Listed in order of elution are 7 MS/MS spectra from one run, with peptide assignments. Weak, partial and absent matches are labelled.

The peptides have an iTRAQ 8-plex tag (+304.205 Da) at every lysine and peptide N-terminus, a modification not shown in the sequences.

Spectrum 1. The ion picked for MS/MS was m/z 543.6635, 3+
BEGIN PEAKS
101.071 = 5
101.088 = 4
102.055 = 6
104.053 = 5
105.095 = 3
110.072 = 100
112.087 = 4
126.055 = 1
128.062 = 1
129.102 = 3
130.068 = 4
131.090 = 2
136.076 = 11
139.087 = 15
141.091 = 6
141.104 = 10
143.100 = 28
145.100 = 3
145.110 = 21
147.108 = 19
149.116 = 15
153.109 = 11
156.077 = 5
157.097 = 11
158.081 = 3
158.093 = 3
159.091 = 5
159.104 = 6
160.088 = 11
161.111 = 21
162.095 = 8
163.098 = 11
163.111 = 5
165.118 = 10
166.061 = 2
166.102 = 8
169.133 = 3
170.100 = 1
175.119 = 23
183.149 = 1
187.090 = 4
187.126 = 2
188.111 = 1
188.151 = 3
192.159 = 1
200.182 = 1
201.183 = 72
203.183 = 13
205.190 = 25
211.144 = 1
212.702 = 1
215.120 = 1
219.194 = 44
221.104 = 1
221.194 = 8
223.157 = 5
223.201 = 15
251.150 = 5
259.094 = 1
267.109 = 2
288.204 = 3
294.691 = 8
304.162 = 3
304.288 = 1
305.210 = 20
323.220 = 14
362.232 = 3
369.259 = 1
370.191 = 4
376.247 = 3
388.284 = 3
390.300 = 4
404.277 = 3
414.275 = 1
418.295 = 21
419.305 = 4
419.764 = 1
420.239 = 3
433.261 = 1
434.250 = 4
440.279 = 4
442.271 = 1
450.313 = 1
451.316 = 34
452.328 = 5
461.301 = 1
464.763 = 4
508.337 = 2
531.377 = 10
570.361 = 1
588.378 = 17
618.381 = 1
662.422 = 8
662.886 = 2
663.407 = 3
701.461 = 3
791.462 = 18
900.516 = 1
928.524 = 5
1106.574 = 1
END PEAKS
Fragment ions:
451.316 → y1
588.378 → y2
294.691 → y2^2
701.461 → y3
419.764 → y4^2
418.295 → b1
531.377 → b2
662.422 → b3
791.462 → b4
928.524 → b5
464.763 → b5^2
570.361 → y2-H2O
390.300 → a1
102.055 → imm(E)
104.053 → imm(M)
110.072 → imm(H)
305.210 → whole tag
Matches: {"ILMEHIHK": "99%"}
Order not fixed by the main ion series: none

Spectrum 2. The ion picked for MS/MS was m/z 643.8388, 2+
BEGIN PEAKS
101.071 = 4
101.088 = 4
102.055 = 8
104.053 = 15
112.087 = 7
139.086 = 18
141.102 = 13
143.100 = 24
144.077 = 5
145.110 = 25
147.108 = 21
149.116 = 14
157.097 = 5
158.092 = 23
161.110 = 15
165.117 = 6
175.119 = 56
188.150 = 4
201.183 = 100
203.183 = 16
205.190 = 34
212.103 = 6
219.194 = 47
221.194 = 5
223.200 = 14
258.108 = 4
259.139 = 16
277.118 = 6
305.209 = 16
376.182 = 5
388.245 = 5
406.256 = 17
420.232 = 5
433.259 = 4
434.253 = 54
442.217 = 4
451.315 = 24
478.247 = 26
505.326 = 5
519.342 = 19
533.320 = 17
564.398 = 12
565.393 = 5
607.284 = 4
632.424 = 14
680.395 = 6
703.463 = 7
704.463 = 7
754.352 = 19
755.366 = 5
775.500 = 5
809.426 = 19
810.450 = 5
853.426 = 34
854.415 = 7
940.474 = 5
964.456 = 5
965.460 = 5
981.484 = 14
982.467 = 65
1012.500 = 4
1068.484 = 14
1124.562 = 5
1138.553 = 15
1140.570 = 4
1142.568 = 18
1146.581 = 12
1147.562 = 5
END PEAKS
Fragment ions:
175.119 → y1
478.247 → y4
607.284 → y5
754.352 → y6
853.426 → y7
434.253 → b1
533.320 → b2
680.395 → b3
809.426 → b4
940.474 → b5
158.092 → y1-NH3
259.139 → y2-NH3
406.256 → a1
505.326 → a2
102.055 → imm(E)
104.053 → imm(M)
112.087 → imm(R-NH3)
305.209 → whole tag
Matches: {"EVFEMATR": "99%"}
Order not fixed by the main ion series: A6-T7

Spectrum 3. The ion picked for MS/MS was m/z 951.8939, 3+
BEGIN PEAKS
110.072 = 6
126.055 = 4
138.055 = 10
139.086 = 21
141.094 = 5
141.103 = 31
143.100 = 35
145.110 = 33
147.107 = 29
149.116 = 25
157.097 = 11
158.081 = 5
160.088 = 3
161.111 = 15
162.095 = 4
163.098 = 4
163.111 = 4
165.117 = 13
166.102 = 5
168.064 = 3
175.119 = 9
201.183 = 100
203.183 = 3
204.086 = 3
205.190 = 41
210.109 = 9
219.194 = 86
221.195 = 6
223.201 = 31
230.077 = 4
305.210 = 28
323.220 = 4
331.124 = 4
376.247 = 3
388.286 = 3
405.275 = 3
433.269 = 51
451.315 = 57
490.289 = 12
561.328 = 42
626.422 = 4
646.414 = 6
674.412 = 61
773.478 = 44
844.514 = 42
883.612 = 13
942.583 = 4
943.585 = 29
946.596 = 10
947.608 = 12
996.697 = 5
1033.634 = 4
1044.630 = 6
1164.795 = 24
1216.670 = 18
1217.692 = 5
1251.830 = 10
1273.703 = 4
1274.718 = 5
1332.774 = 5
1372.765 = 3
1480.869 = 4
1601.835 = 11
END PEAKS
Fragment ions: no ion series assigned
Matches: not identified

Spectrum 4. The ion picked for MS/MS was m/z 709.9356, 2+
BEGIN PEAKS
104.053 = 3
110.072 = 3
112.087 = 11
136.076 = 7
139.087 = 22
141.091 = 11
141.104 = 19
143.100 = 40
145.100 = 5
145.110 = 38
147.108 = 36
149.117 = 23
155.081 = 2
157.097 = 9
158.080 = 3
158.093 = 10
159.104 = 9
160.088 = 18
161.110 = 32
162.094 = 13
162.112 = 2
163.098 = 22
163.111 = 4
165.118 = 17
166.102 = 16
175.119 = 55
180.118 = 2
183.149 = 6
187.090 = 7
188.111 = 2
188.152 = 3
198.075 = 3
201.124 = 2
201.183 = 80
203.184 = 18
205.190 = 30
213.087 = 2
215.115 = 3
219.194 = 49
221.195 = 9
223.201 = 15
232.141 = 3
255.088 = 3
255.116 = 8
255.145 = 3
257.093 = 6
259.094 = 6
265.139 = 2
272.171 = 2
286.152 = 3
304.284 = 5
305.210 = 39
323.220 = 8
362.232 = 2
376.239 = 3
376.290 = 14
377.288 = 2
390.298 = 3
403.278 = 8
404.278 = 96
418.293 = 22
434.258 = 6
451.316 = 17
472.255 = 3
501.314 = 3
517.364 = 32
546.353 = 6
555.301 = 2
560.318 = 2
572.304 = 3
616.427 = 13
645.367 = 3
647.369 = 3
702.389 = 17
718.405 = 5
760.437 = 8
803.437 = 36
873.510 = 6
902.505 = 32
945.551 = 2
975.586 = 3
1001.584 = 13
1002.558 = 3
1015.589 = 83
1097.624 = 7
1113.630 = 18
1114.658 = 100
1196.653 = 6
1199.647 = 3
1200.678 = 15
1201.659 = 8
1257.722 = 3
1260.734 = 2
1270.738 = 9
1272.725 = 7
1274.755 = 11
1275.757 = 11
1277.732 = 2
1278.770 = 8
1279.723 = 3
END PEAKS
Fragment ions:
175.119 → y1
232.141 → y2
501.314 → y5
645.367 → y7
702.389 → y8
803.437 → y9
902.505 → y10
1015.589 → y11
404.278 → b1
517.364 → b2
616.427 → b3
975.586 → b8
158.093 → y1-NH3
215.115 → y2-NH3
376.290 → a1
112.087 → imm(R-NH3)
305.210 → whole tag
Matches: {"VLVTGGSGLVGR": "99%"}
Order not fixed by the main ion series: G6-S7, L9-V10

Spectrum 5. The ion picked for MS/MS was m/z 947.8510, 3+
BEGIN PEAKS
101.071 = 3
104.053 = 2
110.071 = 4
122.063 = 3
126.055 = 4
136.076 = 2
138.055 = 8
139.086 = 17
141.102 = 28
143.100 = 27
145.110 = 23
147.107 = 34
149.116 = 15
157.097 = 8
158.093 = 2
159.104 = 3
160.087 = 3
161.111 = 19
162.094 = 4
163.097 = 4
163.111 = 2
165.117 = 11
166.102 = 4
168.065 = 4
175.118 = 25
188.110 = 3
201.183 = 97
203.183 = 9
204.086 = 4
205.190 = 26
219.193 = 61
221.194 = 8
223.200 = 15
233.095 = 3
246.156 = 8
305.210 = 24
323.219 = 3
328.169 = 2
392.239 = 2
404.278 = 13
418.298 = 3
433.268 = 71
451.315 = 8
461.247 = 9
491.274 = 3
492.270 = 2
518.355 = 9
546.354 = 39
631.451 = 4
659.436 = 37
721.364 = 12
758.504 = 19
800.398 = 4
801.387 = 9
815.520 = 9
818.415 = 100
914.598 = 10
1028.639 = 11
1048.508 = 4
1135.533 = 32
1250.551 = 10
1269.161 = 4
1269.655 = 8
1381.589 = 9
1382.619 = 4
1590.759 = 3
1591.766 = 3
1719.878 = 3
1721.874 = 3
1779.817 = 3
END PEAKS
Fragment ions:
175.118 → y1
246.156 → y2
461.247 → y4
721.364 → y6
818.415 → y7
1048.508 → y9
1135.533 → y10
1250.551 → y11
1381.589 → y12
433.268 → b1
546.354 → b2
659.436 → b3
758.504 → b4
815.520 → b5
914.598 → b6
1028.639 → b7
158.093 → y1-NH3
800.398 → y7-H2O
801.387 → y7-NH3
518.355 → a2
631.451 → a3
157.097 → internal-VG
101.071 → imm(Q)
104.053 → imm(M)
136.076 → imm(Y)
305.210 → whole tag
Matches: {"QLIVGVNKMDSTEPPYSQAR": "99%"}
Order not fixed by the main ion series: T12-E13, P15-Y16, S17-Q18

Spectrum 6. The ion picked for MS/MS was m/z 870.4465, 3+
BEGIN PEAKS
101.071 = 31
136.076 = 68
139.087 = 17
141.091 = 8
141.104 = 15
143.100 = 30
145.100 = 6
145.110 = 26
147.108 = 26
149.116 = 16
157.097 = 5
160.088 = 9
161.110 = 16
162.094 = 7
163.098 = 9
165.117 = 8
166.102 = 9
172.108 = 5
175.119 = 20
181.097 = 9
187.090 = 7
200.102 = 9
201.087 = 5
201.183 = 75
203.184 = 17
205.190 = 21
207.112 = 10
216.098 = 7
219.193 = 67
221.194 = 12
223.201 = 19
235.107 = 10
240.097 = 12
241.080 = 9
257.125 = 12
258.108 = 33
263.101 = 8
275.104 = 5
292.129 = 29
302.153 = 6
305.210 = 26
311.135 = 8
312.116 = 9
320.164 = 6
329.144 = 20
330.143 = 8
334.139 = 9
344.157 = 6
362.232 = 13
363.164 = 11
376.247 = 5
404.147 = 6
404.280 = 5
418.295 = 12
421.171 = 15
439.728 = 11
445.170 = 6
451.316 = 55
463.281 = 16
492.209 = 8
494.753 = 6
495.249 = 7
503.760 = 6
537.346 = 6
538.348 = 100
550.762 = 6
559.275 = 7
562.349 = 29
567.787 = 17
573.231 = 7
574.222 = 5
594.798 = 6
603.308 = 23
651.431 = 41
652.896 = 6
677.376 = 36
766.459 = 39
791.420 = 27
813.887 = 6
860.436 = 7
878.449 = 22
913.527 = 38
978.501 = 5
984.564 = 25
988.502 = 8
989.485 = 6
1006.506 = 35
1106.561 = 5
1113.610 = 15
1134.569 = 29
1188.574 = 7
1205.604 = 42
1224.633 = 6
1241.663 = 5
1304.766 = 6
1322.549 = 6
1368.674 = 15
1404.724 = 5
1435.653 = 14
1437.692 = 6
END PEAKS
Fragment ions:
451.316 → y1
538.348 → y2
651.431 → y3
766.459 → y4
913.527 → y5
984.564 → y6
1113.610 → y7
1241.663 → y8
1404.724 → y9
362.232 → b1
463.281 → b2
562.349 → b3
677.376 → b4
791.420 → b5
878.449 → b6
1006.506 → b7
1134.569 → b8
1205.604 → b9
1368.674 → b10
1224.633 → y8-NH3
860.436 → b6-H2O
988.502 → b7-H2O
989.485 → b7-NH3
1188.574 → b9-NH3
172.108 → internal-QA-CO
200.102 → internal-QA
201.087 → internal-EA
207.112 → internal-AY-CO
216.098 → internal-SQ
235.107 → internal-AY
240.097 → internal-QE-H2O
257.125 → internal-QQ
258.108 → internal-QE
263.101 → internal-FD
292.129 → internal-YQ
329.144 → internal-VDN
334.139 → internal-AFD
344.157 → internal-SQQ
363.164 → internal-QAY
421.171 → internal-YQE
492.209 → internal-AYQE
101.071 → imm(Q)
136.076 → imm(Y)
305.210 → whole tag
Matches: {"GTVDNSQQAYQEAFDISK": "99%"}
Order not fixed by the main ion series: none

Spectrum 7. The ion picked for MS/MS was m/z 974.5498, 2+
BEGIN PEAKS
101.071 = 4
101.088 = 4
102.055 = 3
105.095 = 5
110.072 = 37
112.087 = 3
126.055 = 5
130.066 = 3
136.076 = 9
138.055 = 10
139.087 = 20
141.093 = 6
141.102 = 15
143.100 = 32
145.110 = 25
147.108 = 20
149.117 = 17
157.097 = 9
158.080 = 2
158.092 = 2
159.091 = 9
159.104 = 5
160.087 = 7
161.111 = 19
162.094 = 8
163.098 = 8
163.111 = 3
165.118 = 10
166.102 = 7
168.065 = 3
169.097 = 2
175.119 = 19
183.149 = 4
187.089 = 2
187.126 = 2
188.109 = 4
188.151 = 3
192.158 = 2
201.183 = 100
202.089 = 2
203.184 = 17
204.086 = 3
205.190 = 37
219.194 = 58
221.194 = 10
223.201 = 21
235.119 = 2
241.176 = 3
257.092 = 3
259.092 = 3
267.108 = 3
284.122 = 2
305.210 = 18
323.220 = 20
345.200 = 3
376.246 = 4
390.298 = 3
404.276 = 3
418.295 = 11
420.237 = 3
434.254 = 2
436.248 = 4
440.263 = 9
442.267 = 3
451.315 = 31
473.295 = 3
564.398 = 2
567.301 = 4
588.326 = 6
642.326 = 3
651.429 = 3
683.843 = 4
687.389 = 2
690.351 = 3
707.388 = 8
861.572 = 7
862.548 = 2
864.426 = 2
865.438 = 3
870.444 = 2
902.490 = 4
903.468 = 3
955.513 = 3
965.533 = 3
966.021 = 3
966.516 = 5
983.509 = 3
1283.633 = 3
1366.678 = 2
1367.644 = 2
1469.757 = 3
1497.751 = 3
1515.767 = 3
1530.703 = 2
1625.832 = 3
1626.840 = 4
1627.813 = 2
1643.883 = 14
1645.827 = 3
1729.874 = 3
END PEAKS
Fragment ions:
451.315 → y1
564.398 → y2
436.248 → b1
707.388 → b3
870.444 → b4
983.509 → b5
1283.633 → b7
642.326 → b7^2
1497.751 → b9
690.351 → b3-NH3
966.516 → b5-NH3
1366.678 → b8-H2O
1367.644 → b8-NH3
683.843 → b8-H2O^2
965.533 → prec-H2O^2
966.021 → prec-NH3^2
112.087 → imm(R-NH3)
136.076 → imm(Y)
159.091 → imm(W)
305.210 → whole tag
Matches: {"MRDYIWNTLK": "90%"}
Order not fixed by the main ion series: R2-D3, W6-N7

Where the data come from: The sample is from Acanthochromis polyacanthus. Sample details: material: whole brain; time: juvenile, 5 weeks old; extract: protein, tryptic peptides, SCX fractionated; mixed channels: control and elevated CO2 (short-term, long-term, inter-generational) for sensitive and tolerant parental phenotypes. The protease used was trypsin. Acquisition instrument: Q Exactive HF.